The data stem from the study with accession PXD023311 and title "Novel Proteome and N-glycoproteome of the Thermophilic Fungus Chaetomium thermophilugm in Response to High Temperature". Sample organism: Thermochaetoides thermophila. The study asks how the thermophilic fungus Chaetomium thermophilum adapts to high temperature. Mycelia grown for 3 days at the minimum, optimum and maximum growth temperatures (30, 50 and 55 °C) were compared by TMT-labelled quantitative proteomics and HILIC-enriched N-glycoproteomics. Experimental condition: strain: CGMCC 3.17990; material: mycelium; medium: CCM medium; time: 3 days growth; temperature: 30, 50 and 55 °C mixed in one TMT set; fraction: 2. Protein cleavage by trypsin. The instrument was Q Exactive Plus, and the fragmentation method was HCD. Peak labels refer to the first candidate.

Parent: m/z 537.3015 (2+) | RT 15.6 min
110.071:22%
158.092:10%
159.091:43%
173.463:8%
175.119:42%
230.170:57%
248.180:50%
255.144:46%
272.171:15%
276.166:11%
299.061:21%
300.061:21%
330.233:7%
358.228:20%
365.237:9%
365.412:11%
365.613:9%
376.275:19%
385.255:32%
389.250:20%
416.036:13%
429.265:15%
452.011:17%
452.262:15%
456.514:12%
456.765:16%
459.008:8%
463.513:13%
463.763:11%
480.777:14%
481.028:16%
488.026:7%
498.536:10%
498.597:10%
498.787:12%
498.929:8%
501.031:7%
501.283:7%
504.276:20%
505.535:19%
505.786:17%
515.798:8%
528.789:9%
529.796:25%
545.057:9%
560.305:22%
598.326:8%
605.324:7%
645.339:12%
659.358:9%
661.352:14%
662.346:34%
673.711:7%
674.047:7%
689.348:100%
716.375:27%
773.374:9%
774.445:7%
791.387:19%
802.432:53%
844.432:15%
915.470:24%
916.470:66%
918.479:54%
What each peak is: 175.119: y1 | 272.171: y2 | 385.255: y3 | 645.339: y5 | 716.375: y6 | 358.228: b1 | 429.265: b2 | 560.305: b3 | 689.348: b4 | 802.432: b5 | 158.092: y1-NH3 | 255.144: y2-NH3 | 330.233: a1 | 661.352: a4 | 528.789: prec-NH3++ | 230.170: whole tag
Rank 1: [TMT6plex]-QAMELPR
Conf.: 99%
Modified residues: a TMT 6/10/11-plex tag on the N-terminus; Formula: C43[13C]4H81N12[15N]O13S; Calculated mass: 1072.5902 Da; Bond coverage: 6 of 6; Protein match: Histidine biosynthesis trifunctional protein (CTHT_0060690, G0SF38); Location: 724-730; Precursor neutral mass: 1072.588 Da; Order not shown by the fragments: none